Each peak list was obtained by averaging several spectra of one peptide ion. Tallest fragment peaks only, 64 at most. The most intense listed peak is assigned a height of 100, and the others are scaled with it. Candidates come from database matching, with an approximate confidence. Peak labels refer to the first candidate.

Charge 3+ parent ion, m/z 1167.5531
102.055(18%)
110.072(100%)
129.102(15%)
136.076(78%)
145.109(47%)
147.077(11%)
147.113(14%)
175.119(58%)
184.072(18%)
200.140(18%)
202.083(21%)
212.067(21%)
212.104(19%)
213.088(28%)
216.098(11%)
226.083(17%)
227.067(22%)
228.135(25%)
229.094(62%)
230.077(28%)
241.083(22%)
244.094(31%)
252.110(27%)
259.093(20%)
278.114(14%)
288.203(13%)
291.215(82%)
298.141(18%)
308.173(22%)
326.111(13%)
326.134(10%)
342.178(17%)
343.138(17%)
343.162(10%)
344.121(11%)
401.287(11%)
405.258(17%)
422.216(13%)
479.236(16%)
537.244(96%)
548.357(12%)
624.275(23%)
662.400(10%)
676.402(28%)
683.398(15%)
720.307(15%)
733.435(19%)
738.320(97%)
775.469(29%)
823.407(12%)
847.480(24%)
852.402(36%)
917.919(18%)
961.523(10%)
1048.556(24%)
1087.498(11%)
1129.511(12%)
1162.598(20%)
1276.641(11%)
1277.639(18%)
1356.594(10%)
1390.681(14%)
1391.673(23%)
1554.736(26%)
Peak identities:
y1	175.119
y2	288.203
y3	401.287
y4	548.357
y5	662.400
y6	733.435
y7	847.480
y8	961.523
y9	1048.556
y10	1162.598
y11	1276.641
y12	1390.681
b1	308.173
b2	422.216
b3	537.244
b4	624.275
b5	738.320
b10	1356.594
b14(2+)	917.919
b5-18	720.307
int(SN-18)	184.072
int(NI-28)	200.140
int(SN)	202.083
int(NI)	228.135
int(NN)	229.094
int(ND)	230.077
int(HN)	252.110
int(YN)	278.114
int(NNI)	342.178
int(NNN)	343.138
int(NNIH)	479.236
immonium H	110.072
immonium Y	136.076
intact tag	145.109
y11 isotope	1277.639
y12 isotope	1391.673
Peptide matches: {"[+144.1021]-YNDSNIYNNNIHNNIYNNNSNNANFIIR": 0.99}
Modifications: an iTRAQ 4-plex tag on the N-terminus
Chemical formula: C147[13C]3H222N47[15N]O50
Monoisotopic mass: 3499.6375 Da
Share of listed intensity explained: 64%

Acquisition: The sample originates from Plasmodium falciparum. Fragmentation was done with HCD.